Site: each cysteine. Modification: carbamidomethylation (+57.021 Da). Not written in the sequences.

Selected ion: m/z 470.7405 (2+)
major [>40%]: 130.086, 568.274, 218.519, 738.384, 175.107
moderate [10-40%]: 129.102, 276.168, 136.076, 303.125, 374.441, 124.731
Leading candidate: TTGIYETR
Assignment confidence: 80%
Lower-ranked matches: none of these (20%)
Peak identities:
136.076 → Y immonium
175.107 → a2
276.168 → y2
568.274 → y4
738.384 → y6

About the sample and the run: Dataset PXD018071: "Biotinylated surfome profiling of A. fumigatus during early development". The sample under study is from Aspergillus fumigatus CEA10. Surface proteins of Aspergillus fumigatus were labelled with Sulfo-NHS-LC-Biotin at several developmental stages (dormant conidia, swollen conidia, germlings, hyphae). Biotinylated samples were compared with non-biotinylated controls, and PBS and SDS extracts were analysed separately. Sample conditions: strain: CEA10; extract: SDS buffer extract. Proteins were digested with trypsin. Spectra from Q Exactive HF.